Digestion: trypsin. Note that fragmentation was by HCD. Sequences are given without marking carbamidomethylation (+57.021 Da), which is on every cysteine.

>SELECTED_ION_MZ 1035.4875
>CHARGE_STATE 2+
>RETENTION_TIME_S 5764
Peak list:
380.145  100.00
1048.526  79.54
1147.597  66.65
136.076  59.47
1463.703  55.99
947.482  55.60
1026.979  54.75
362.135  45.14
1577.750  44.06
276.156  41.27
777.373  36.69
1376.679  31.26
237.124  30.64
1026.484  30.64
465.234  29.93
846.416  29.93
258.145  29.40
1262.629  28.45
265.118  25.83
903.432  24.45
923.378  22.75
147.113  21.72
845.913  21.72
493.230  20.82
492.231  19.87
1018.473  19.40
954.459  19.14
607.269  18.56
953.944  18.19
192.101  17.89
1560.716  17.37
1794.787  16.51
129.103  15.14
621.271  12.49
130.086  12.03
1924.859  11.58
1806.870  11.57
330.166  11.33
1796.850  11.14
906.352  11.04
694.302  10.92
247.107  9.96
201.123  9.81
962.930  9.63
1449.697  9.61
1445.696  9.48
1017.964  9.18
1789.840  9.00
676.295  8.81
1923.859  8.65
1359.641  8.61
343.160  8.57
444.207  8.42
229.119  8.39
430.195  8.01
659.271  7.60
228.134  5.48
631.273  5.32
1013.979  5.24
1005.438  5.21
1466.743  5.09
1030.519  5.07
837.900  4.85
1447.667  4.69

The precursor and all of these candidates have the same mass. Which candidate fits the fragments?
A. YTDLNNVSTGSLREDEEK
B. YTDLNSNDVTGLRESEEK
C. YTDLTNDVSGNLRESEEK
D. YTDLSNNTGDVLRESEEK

B: YTDLNSNDVTGLRESEEK. Matches (b and y ions) = 13 for A, 23 for B, 15 for C and 18 for D.

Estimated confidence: 0.99
Peaks accounted for: y1-H2O (129.103), y1-NH3 (130.086), immonium Y (136.076), y1 (147.113), int(VT) (201.123), int(LN) (228.134), int(DL) (229.119), a2 (237.124), b2-H2O (247.107), y2-H2O (258.145), b2 (265.118), y2 (276.156), int(TDL) (330.166), int(DLN) (343.160), b3-H2O (362.135), b3 (380.145), int(DLNS) (430.195), int(TDLN) (444.207), a4 (465.234), y4 (492.231), b4 (493.230), b5 (607.269), y5 (621.271), b6-H2O (676.295), b6 (694.302), y6 (777.373), y15 2+ (845.913), y15 2+ isotope (846.416), y16 2+ (903.432), b8-NH3 (906.352), b8 (923.378), y8 (947.482), y17 2+ (953.944), p-H2O 2+ (1026.484), p-NH3 2+ (1026.979), y9-H2O (1030.519), y9 (1048.526), y10 (1147.597), y11 (1262.629), y12-NH3 (1359.641), y12 (1376.679), y13-H2O (1445.696), b13 (1449.697), y13 (1463.703), b14-H2O (1560.716), y14 (1577.750), b17 (1923.859), b17 isotope (1924.859)